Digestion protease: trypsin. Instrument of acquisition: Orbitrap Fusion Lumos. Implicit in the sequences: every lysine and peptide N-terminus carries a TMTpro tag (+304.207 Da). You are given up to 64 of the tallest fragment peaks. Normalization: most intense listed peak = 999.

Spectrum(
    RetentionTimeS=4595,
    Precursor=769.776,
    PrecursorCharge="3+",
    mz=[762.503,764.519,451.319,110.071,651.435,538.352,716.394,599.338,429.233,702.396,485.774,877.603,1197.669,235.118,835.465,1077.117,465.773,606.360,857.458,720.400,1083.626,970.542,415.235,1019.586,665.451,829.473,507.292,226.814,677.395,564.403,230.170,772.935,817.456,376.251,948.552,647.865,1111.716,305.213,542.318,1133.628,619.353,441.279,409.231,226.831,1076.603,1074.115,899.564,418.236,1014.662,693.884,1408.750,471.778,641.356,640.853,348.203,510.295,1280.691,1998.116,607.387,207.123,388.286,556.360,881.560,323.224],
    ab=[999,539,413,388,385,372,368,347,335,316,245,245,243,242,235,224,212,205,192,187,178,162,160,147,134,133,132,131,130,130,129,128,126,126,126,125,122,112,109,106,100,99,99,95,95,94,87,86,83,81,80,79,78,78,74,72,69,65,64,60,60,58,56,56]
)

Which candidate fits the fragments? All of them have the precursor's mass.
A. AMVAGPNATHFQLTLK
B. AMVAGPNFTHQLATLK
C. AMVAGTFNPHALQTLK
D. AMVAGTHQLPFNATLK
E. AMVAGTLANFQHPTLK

Option E.

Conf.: almost certain
Explained peaks:
  110.071 Imm-H
  305.213 tag ion
  376.251 b1
  441.279 y5-H2O 2+
  451.319 y1
  507.292 b2
  564.403 y2
  606.360 b3
  665.451 y3
  677.395 b4
  762.503 y4
  817.456 b6-H2O
  835.465 b6
  881.560 y5-H2O
  899.564 y5
  948.552 b7
  1019.586 b8
  1133.628 b9
  1280.691 b10
  1408.750 b11
Apparently also in the isolation window: WQTHLINPHIILSK (3+), giving y2 538.352, b2 619.353, y3 651.435, b3 720.400, y4 764.519, b4 857.458, y5 877.603, b5 970.542, y6 1014.662, b6 1083.626, y7 1111.716, b7 1197.669